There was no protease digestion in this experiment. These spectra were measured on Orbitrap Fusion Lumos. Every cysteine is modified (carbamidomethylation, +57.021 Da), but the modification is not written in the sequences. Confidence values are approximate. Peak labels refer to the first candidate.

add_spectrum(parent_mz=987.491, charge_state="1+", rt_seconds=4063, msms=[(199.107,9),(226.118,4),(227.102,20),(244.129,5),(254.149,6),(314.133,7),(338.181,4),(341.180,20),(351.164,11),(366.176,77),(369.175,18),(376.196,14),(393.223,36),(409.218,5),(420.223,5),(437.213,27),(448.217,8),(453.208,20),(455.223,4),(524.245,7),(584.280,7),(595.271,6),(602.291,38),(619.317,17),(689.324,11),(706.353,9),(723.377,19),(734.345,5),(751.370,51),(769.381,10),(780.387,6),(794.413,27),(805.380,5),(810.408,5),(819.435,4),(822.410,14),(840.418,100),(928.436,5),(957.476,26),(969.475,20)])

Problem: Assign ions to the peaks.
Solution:
a3	254.149
int SPE	314.133
a4	341.180
b4-H2O	351.164
b4	369.175
y3	393.223
b5-H2O	448.217
b6	595.271
y5-NH3	602.291
y5	619.317
y6-NH3	689.324
y6	706.353
a7	723.377
b7-NH3	734.345
b7	751.370
a8	794.413
b8-NH3	805.380
y7	819.435
b8	822.410
precursor-H2O	969.475

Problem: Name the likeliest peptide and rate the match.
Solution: [Gln->pyro-Glu]-QGISPERAF (prob. 99%)

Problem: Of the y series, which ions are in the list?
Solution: y3, y5, y6 and y7.

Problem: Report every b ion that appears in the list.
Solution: b4, b6, b7 and b8.

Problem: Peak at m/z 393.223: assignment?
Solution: The peak at m/z 393.223 belongs to y3, i.e. the last 3 residues (RAF), charge 1+.

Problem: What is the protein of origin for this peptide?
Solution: Dolichyl-diphosphooligosaccharide--protein glycosyltransferase subunit DAD1 (DAD1, P61803, Homo sapiens), residues 86 to 94.